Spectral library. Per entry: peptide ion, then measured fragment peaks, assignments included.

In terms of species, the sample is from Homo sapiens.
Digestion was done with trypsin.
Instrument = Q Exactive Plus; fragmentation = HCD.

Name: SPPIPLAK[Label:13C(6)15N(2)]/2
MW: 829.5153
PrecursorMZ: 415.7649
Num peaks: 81
87.06 2
90.09 3
91.06 6
94.32 1
98.06 1
100.06 3
101.07 2
102.06 3
110.07 2
120.08 2
128.06 3
128.11 2
129.10 5
130.09 4
136.08 1
137.10 3
137.12 4 y1-H2O
139.07 2
139.09 3
143.12 25
143.17 1
147.11 6
155.13 6 y1
156.08 2
157.10 100 a2
157.13 2
171.11 4
173.13 22
173.15 2
175.12 3
183.15 16 int(PI-CO)
185.09 30 b2
185.11 2
187.14 1
199.11 2
201.07 1
201.12 5
208.15 2 y2-H2O
211.14 15 int(PI)
215.14 2
222.18 2
225.16 1
226.16 14 y2
237.28 1
260.20 2
264.14 2 b3-H2O
280.21 1
282.14 2 b3
282.18 14 int(PLA)
286.14 2
288.21 1
300.19 2
303.20 2
308.20 3 int(PPI)
323.72 2 y6^2
324.23 2 int(IPL)
326.97 2
339.25 3 y3
344.09 2
344.98 20
371.75 2
372.25 19 y7^2
372.30 2
373.28 5
418.29 4 y4-H2O
421.28 3 int(PIPL)
432.24 2
432.31 5
435.30 3
436.30 88 y4
436.41 2
464.32 2
492.32 6 int(PIPLA)
516.26 4
549.38 6 y5
589.38 1
631.29 18
645.45 3
646.44 50 y6
660.36 11
743.50 2
ID confidence: near certain, 99%

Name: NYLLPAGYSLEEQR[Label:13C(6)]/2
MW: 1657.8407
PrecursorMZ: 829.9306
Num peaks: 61
156.08 2
157.10 1
159.08 2
169.10 2 int(PA)
173.13 2 int(SL-CO)
181.14 2 y1
183.15 1
185.09 1
187.14 4
189.09 1
200.14 1
201.07 3
201.12 2 int(SL)
212.10 1
215.14 1
226.12 4 int(PAG)
227.18 1 int(LL)
228.13 2
233.09 2
249.16 1 int(YL-CO)
250.12 20 a2
277.15 1 int(YL)
278.07 2
278.11 33 b2
309.20 4 y2
313.15 1
346.18 2
358.11 1
363.20 3 a3
373.19 3 b3-H2O
374.17 2 b3-NH3
389.18 1 int(PAGY)
391.20 51 b3
391.26 2
426.13 1
438.24 2 y3
487.25 2 b4-NH3
504.28 2 b4
567.28 1 y4
578.29 8 y10^2
634.84 2 y11^2
680.37 2 y5
767.40 4 y6
781.39 1
811.44 4
820.88 1
864.42 1
930.46 2 y7
932.49 1
987.49 7 y8
1040.50 2 y9-H2O
1058.52 7 y9
1137.57 2 y10-H2O
1138.56 4 y10-NH3
1144.53 2
1154.57 3
1155.24 2
1155.33 2
1155.57 100 y10
1268.66 14 y11
1381.74 4 y12
ID confidence: near certain, 99%